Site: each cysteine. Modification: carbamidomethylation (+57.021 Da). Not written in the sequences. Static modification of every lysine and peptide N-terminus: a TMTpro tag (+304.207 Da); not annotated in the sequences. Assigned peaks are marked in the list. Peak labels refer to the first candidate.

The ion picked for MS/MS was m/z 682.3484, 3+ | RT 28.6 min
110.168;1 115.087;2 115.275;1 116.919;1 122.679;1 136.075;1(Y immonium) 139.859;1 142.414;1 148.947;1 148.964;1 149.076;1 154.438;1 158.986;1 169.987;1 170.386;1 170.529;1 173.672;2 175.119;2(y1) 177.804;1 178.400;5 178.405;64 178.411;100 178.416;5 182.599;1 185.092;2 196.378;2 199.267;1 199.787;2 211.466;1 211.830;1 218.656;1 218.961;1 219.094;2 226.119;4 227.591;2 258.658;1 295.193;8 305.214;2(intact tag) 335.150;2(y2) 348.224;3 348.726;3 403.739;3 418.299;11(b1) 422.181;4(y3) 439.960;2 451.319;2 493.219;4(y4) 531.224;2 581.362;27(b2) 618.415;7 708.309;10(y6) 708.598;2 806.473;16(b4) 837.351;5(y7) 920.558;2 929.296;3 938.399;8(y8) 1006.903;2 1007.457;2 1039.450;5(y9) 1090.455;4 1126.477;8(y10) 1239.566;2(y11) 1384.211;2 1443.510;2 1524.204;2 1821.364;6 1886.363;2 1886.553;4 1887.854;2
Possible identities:
* IYPQLSTTESQASCR	99%
Error: +0.7 ppm
Share of listed intensity explained: 28%
Bonds covered: 12 of 14
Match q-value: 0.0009
Protein match: Unconventional myosin-IXb (MYO9B, Q13459)
Position in protein: 21-35
Neutral mass: 2044.023 Da
Order taken from the database: P3-Q4, S10-Q11

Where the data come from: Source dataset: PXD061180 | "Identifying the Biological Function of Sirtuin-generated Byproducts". The sample is from Homo sapiens. Experimental condition: strain: HCT116; material: cell lysate; extract: soluble fraction after 48-58 °C heat gradient; multiplexed treatments: water control, O-acetyl-ADP-ribose, ADP-ribose, nicotinamide, NAD, AMP (1 mM each). Proteolysis was carried out with trypsin. The spectra come from Orbitrap Fusion Lumos, and fragmentation was by HCD.